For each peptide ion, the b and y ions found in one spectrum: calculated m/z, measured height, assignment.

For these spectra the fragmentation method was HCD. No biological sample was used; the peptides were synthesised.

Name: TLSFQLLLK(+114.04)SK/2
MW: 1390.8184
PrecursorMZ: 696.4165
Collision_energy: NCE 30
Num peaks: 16
147.113 10 y1
215.139 61 b2
234.145 29 y2
302.171 29 b3
476.283 42 y3
545.835 5 y8++
577.298 7 b5
589.367 71 y4
645.893 4 y10++
690.382 9 b6
702.451 64 y5
803.466 8 b7
815.535 78 y6
943.594 50 y7
1090.662 38 y8
1177.694 100 y9

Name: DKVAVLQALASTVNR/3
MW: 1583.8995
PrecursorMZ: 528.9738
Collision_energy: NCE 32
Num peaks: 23
175.119 6 y1
244.129 4 b2
245.143 1 y4++
288.659 1 y5++
289.162 6 y2
313.697 7 b6++
343.198 3 b3
377.727 20 b7++
388.230 15 y3
413.245 16 b8++
414.235 8 b4
469.787 1 b9++
489.278 20 y4
513.303 30 b5
576.310 74 y5
626.387 22 b6
647.347 100 y6
754.446 19 b7
760.431 26 y7
825.483 37 b8
831.468 23 y8
938.567 4 b9
959.527 3 y9

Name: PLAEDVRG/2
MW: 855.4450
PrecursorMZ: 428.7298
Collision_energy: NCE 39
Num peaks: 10
211.144 21 b2
232.140 4 y2
282.181 5 b3
331.209 100 y3
411.224 1 b4
446.236 11 y4
526.251 2 b5
575.278 12 y5
646.315 85 y6
759.400 57 y7

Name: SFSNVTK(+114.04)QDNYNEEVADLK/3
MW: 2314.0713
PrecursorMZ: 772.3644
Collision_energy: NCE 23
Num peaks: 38
147.113 5 y1
235.108 41 b2
260.197 19 y2
322.140 10 b3
375.224 8 y3
436.183 9 b4
446.261 16 y4
459.232 2 y8++
535.251 30 b5
540.764 4 y9++
545.329 11 y5
561.265 2 b9++
597.786 3 y10++
618.286 7 b10++
636.299 6 b6
655.299 2 y11++
674.372 18 y6
699.818 8 b11++
719.328 11 y12++
756.839 3 b12++
803.415 23 y7
821.361 4 b13++
840.397 28 y13++
878.437 7 b7
885.882 3 b14++
890.921 94 y14++
917.457 37 y8
940.455 20 y15++
997.477 25 y16++
1006.495 3 b8
1040.993 100 y17++
1080.521 12 y9
1121.522 3 b9
1194.564 6 y10
1235.565 3 b10
1309.591 8 y11
1398.628 2 b11
1437.649 6 y12

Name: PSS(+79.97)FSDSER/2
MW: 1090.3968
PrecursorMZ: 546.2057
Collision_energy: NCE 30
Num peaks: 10
175.119 26 y1
185.092 53 b2
352.090 29 b3
391.194 49 y3
506.221 36 y4
593.253 100 y5
701.218 7 b6
740.321 70 y6
907.319 35 y7
994.351 30 y8

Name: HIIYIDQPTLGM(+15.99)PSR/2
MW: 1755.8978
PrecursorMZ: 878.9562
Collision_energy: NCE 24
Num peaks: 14
251.150 100 b2
359.204 17 y3
364.234 42 b3
527.298 25 b4
563.261 8 y5
640.382 33 b5
755.409 25 b6
874.445 58 y8
883.467 33 b7
1002.504 33 y9
1117.531 42 y10
1230.615 25 y11
1393.678 50 y12
1506.762 83 y13

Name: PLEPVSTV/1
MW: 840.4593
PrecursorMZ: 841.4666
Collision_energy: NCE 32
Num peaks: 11
211.144 41 b2
219.134 6 y2
306.166 17 y3
340.187 78 b3
405.234 2 y4
437.239 23 b4
502.287 100 y5
536.308 21 b5
623.340 10 b6
631.330 7 y6
724.388 5 b7

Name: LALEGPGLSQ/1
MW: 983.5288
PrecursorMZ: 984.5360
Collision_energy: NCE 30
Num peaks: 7
147.076 8 y1
234.108 16 y2
501.267 100 y5
558.288 67 y6
638.351 21 b7
687.331 8 y7
751.435 18 b8

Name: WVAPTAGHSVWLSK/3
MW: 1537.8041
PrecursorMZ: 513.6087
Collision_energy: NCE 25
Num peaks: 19
147.113 2 y1
234.145 5 y2
286.155 17 b2
347.229 2 y3
357.192 4 b3
428.737 2 y7++
492.767 2 y9++
533.308 2 y4
543.291 4 y10++
591.817 44 y11++
627.336 100 y12++
632.377 1 y5
676.870 20 y13++
719.409 4 y6
856.468 2 y7
913.489 3 y8
984.526 3 y9
1085.574 2 y10
1182.627 1 y11

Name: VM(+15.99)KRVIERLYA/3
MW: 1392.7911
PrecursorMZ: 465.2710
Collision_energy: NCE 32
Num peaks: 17
247.111 2 b2
253.118 4 y2
266.157 2 b4++
372.233 1 b6++
432.253 12 y7++
510.303 10 y8++
514.805 4 b8++
522.303 4 y4
531.307 1 b4
571.347 4 b9++
574.351 100 y9++
630.376 8 b5
647.869 70 y10++
651.346 10 y5
652.879 2 b10++
764.430 4 y6
863.499 4 y7

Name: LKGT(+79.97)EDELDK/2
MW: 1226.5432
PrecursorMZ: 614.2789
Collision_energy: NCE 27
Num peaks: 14
147.113 48 y1
242.186 76 b2
262.140 27 y2
375.224 19 y3
480.222 11 b4
504.266 21 y4
557.737 81 y9++
619.293 19 y5
724.291 16 b6
748.336 37 y6
853.334 19 b7
966.418 19 b8
986.371 100 y8
1081.445 36 b9

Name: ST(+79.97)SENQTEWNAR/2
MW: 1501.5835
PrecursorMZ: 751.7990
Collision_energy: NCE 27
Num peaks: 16
175.119 15 y1
246.156 18 y2
269.053 7 b2
360.199 45 y3
485.128 3 b4
509.739 6 y8++
546.278 70 y4
599.171 5 b5
617.776 6 y10++
675.321 61 y5
727.229 5 b6
776.369 100 y6
904.427 39 y7
1018.470 62 y8
1147.513 24 y9
1234.545 18 y10